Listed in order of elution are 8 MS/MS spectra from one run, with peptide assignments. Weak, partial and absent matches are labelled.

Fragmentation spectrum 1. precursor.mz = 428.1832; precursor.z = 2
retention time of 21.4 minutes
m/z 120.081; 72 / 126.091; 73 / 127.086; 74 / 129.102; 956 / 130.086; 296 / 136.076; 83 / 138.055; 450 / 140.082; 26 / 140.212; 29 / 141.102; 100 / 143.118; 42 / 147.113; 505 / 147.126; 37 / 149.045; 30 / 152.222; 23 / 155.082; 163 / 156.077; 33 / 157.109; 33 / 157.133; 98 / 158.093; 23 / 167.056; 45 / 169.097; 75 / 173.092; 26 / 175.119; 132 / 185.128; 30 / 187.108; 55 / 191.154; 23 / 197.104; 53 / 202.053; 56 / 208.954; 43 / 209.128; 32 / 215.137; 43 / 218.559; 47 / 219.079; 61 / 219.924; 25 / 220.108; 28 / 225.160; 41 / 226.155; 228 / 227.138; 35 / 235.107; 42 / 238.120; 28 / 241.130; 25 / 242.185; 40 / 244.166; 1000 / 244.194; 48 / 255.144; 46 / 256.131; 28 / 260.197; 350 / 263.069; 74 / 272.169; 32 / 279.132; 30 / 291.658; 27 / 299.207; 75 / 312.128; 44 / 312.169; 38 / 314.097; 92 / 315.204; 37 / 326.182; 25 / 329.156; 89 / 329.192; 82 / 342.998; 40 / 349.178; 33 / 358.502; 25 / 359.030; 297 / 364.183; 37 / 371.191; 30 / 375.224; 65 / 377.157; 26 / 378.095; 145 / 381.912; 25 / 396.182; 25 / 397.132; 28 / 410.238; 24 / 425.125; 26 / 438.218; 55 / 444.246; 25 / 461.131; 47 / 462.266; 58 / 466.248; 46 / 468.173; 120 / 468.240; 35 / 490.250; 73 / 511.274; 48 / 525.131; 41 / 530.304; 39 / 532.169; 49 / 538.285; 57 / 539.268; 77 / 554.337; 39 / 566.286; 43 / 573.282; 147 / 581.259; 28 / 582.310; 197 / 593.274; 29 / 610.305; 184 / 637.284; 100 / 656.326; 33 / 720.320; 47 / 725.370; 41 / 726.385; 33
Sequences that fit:
* AM[+15.9949]M[+15.9949]DDLK (prob. 99%)
Peak annotations: 129.102 = y1-H2O, 130.086 = y1-NH3, 147.113 = y1, 155.082 = b2-CH4SO, 219.079 = b2, 242.185 = y2-H2O, 260.197 = y2, 375.224 = y3, 396.182 = prec-CH4SO(2+), 490.250 = y4, 532.169 = b5-CH4SO, 637.284 = y5, 720.320 = y6-CH4SO

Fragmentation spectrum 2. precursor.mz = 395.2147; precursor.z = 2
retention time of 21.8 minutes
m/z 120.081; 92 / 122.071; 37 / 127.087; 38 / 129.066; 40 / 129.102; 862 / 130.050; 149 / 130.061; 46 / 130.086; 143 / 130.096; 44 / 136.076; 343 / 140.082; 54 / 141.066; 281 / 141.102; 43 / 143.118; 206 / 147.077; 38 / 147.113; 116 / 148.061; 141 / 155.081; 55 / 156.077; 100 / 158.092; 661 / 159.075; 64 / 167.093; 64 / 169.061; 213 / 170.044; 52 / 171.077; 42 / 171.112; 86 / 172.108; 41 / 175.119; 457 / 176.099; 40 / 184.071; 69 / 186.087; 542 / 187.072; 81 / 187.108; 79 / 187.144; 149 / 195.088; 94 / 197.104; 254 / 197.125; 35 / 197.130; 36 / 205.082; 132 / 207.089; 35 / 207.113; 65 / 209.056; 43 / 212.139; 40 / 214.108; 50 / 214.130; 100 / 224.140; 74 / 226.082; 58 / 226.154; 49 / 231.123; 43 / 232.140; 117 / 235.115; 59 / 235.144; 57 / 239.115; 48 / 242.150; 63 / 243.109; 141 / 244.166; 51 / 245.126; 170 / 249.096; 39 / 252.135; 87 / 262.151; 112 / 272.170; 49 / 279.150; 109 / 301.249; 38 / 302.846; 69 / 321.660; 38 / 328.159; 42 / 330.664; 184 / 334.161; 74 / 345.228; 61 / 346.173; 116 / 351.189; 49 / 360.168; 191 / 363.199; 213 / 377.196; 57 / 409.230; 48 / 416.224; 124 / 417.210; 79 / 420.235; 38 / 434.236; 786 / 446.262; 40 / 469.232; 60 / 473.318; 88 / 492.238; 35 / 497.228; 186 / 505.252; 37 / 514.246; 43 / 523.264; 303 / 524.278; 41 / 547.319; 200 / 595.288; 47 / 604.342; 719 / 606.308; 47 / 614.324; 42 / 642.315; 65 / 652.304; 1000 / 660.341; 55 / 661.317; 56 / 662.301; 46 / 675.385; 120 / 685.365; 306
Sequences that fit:
* NAGIATSR (prob. 99%)
Peak annotations: 158.092 = a2, 169.061 = b2-NH3, 175.119 = y1, 186.087 = b2, 226.082 = b3-NH3, 242.150 = int(AGI), 243.109 = b3, 245.126 = y2-NH3, 262.151 = y2, 346.173 = y3-NH3, 363.199 = y3, 416.224 = y4-H2O, 417.210 = y4-NH3, 434.236 = y4, 547.319 = y5, 604.342 = y6, 675.385 = y7

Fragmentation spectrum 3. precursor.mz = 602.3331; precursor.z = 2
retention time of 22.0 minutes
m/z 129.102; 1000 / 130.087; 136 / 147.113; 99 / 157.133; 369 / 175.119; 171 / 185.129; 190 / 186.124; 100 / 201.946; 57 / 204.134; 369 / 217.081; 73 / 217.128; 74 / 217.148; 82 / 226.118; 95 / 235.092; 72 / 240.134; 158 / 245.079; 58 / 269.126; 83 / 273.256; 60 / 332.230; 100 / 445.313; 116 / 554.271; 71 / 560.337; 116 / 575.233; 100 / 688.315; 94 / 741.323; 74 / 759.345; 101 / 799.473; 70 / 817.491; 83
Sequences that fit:
* LASDEKDLKGK (prob. 99%)
Peak annotations: 129.102 = y1-H2O, 130.087 = y1-NH3, 147.113 = y1, 157.133 = a2, 185.129 = b2, 186.124 = y2-H2O, 204.134 = y2, 217.081 = int(DE-CO), 245.079 = int(DE), 332.230 = y3, 445.313 = y4, 560.337 = y5, 759.345 = b7, 799.473 = y7-H2O

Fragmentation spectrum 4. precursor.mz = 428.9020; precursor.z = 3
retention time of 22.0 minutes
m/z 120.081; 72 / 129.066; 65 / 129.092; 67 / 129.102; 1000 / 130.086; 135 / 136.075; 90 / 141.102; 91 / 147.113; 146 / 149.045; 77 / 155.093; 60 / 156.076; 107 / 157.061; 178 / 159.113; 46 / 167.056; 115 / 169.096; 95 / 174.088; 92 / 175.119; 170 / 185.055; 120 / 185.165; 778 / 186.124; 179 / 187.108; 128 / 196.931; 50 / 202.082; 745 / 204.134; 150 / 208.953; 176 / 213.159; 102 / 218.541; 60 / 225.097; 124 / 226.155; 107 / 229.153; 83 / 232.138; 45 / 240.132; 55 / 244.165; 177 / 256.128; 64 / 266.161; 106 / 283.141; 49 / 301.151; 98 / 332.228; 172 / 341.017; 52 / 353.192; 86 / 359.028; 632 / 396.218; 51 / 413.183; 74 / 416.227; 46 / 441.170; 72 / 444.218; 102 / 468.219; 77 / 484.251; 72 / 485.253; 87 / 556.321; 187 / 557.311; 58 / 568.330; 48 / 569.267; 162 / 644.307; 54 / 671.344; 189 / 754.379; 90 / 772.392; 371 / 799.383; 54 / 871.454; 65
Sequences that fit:
* LVSNVTDSHKGK (prob. 75%)
* IVSNVTDSHKGK (prob. 25%)
Mass alone cannot separate the I and L versions.
Peak annotations for the leading candidate: 129.102 = y1-H2O, 130.086 = y1-NH3, 147.113 = y1, 185.165 = a2, 186.124 = y2-H2O, 187.108 = y2-NH3, 204.134 = y2, 213.159 = b2, 283.141 = int(VSN-H2O), 301.151 = int(VSN), 332.228 = y3, 353.192 = int(SHK), 396.218 = b4-H2O, 441.170 = int(TDSH), 468.219 = int(DSHK), 484.251 = y9-H2O(2+), 556.321 = y5, 671.344 = y6, 754.379 = y7-H2O, 772.392 = y7, 799.383 = b8-NH3, 871.454 = y8

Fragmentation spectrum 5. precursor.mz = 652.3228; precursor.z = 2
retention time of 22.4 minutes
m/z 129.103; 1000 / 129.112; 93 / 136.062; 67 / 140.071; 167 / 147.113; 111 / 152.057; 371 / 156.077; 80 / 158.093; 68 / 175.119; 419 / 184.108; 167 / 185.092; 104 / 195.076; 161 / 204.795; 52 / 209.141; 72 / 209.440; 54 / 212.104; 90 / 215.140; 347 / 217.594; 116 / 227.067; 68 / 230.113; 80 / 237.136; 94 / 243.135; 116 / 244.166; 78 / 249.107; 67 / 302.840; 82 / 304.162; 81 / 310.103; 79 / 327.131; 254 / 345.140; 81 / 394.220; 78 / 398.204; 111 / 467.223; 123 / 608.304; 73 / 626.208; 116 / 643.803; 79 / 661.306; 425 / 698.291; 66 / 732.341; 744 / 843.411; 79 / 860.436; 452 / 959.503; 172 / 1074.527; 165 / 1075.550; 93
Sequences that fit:
* QTDVKAGHYER (prob. 99%)
Peak annotations: 129.112 = Imm-R, 158.093 = y1-NH3, 175.119 = y1, 212.104 = b2-H2O, 230.113 = b2, 304.162 = y2, 327.131 = b3-H2O, 345.140 = b3, 394.220 = int(KAGH), 467.223 = y3, 643.803 = prec-NH3(2+), 661.306 = y5, 732.341 = y6, 843.411 = y7-NH3, 860.436 = y7, 959.503 = y8, 1074.527 = y9

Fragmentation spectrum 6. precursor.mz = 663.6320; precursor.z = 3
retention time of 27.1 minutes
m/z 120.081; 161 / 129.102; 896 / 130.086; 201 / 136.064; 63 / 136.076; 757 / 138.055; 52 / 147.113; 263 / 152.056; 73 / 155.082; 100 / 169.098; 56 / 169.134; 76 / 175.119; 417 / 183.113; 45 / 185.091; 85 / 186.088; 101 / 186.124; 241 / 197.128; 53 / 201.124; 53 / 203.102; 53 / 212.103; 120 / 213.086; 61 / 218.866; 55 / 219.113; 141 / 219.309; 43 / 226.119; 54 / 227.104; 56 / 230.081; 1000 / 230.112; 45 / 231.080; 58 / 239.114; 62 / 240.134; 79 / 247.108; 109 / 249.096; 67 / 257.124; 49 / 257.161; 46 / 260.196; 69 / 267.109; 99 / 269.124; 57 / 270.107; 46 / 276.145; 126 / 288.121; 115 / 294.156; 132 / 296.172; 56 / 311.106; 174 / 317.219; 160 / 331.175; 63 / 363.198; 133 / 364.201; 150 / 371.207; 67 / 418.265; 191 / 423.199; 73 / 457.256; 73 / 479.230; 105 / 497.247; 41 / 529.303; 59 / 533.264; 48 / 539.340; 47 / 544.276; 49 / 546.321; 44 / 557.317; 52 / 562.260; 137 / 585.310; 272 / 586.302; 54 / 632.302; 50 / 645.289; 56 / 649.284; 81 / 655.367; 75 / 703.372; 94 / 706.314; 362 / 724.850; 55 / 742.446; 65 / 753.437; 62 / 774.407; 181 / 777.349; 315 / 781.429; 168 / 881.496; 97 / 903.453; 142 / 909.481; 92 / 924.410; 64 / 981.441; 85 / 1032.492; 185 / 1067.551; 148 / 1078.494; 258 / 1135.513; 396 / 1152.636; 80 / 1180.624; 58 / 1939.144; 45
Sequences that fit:
* YM[+15.9949]TEGAGKGPGFAGSGSQDR (prob. 99%)
Peak annotations: 120.081 = Imm-F, 136.076 = Imm-Y, 175.119 = y1, 186.088 = int(GAG), 212.103 = int(GPG), 247.108 = b2-CH4SO, 257.161 = int(AGK), 270.107 = int(TEG-H2O), 288.121 = int(TEG), 311.106 = b2, 562.260 = y5, 632.302 = y13(2+), 649.284 = y6, 706.314 = y7, 724.850 = y16(2+), 777.349 = y8, 924.410 = y9, 981.441 = y10, 1078.494 = y11, 1135.513 = y12
Probable co-eluting peptide: GVHEEAGLAETGR, 2+, precursor 663.32. Ions: 294.156 = b3, 423.199 = b4, 533.264 = y5, 703.372 = y7, 774.407 = y8, 903.453 = y9, 1032.492 = y10

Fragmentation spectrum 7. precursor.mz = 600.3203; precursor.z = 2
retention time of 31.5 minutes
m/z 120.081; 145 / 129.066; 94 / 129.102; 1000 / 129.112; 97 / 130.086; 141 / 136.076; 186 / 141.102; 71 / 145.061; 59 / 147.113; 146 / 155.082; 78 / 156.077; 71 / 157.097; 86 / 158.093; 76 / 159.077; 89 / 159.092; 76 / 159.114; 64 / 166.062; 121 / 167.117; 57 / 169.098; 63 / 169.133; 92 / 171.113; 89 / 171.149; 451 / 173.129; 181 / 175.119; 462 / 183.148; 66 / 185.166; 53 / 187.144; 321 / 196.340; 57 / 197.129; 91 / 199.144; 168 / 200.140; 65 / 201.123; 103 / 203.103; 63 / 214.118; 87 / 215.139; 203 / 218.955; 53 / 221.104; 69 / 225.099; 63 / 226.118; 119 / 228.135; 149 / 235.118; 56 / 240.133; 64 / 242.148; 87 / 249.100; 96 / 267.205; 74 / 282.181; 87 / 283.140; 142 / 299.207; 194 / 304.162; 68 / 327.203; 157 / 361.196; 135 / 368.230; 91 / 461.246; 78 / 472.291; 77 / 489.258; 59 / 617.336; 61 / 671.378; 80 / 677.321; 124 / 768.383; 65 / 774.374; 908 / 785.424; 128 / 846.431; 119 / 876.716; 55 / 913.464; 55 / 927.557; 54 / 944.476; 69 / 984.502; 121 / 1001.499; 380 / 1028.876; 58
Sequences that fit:
* VVGGLPGQTSER (prob. 98%)
Peak annotations: 129.112 = Imm-R, 158.093 = y1-NH3, 171.149 = a2, 175.119 = y1, 199.144 = b2, 214.118 = int(VGG), 228.135 = int(GGL), 283.140 = int(PGQ), 304.162 = y2, 327.203 = int(VGGL), 677.321 = y6, 774.374 = y7, 944.476 = y9, 1001.499 = y10

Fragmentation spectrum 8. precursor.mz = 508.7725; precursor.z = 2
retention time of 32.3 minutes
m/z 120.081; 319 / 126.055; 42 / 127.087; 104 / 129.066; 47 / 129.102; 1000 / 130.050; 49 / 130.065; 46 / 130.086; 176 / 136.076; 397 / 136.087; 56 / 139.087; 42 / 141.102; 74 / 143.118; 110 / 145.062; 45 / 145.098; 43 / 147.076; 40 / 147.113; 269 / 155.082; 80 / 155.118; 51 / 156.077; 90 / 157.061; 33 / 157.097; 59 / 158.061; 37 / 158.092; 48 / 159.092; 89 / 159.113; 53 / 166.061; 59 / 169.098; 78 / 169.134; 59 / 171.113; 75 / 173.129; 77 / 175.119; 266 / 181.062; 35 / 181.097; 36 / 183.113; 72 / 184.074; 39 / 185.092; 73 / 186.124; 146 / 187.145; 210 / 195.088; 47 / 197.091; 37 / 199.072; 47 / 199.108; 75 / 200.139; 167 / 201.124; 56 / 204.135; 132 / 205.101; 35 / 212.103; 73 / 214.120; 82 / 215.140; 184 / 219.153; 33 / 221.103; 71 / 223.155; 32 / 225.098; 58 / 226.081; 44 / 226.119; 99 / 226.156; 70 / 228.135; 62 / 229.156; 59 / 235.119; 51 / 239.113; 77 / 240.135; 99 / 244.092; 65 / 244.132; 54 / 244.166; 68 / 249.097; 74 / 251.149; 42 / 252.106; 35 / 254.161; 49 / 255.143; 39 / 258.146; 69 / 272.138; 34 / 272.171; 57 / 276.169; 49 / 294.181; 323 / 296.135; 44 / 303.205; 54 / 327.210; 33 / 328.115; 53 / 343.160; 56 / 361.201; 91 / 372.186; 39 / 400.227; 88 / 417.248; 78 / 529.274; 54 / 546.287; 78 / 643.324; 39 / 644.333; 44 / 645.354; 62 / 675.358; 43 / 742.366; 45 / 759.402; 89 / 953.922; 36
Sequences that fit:
* SGLNVENVGK (prob. 90%)
Peak annotations: 129.102 = y1-H2O, 130.086 = y1-NH3, 145.062 = b2, 147.113 = y1, 186.124 = y2-H2O, 204.135 = y2, 240.135 = b3-H2O, 258.146 = b3, 303.205 = y3, 372.186 = b4, 417.248 = y4, 546.287 = y5, 645.354 = y6, 742.366 = y7-NH3, 759.402 = y7

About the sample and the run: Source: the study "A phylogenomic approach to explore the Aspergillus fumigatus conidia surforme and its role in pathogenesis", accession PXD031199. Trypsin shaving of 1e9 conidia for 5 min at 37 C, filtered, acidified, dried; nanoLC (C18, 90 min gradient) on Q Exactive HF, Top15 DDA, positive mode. The digestion used trypsin. Instrument of acquisition: Q Exactive HF.